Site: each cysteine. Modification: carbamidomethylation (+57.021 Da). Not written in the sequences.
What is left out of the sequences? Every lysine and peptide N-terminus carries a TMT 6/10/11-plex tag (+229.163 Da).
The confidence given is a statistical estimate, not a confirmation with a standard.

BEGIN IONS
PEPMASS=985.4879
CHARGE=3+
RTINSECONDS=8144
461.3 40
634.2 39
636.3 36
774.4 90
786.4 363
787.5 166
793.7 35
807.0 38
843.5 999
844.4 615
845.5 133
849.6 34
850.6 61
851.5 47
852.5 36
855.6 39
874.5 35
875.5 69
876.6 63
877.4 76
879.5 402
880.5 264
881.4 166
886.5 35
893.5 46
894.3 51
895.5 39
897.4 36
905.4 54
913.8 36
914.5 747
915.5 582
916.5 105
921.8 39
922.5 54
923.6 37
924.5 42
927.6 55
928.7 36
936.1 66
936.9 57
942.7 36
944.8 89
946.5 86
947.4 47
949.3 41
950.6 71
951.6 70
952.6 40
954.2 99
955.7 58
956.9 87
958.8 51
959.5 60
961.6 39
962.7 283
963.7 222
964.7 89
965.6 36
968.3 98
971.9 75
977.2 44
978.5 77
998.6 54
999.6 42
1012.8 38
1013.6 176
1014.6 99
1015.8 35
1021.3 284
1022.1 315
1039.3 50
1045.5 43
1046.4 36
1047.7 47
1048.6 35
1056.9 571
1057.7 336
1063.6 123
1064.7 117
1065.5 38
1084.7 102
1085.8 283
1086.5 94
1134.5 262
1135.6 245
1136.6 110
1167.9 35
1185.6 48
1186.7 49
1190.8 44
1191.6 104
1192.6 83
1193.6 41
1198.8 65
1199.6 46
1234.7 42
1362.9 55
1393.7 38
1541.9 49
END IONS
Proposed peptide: SM(+15.99)ATSGVVPGGGFM(+15.99)ASATAVAGPEVQTGR [90%]
Modifications: oxidation on M2 and oxidation on M14 | Chemical formula: C121[13C]4H205N34[15N]O43S2 | Monoisotopic mass: 2953.4476 Da | Mass error: -2.0 ppm | Backbone bonds with an ion: 11 of 28 | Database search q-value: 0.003 | Stretches of unproven order: S1-T4, S5-V7, P9-F13, M14-A17, P23-V25, Q26-R29
Labelled peaks:
y4+	461.3
y7+	786.4
y8+	843.5
y9+	914.5
y10+	1013.6
y11+	1084.7
y12+	1185.6
b4+	636.3
b7+	879.5
b8+	978.5
b13+	1393.7
b20++	1021.3
b21++	1056.9
b19-H2O++	962.7
y7+ iso1	787.5
y8+ iso1	844.4
b7+ iso1	880.5
y10+ iso1	1014.6

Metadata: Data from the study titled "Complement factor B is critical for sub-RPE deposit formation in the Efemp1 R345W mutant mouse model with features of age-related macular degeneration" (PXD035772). The sample was sourced from Mus musculus. The digestion used trypsin. How were the spectra acquired? On Orbitrap Fusion Lumos, using CID. Fragment masses are of low resolution, good to about 0.5 m/z.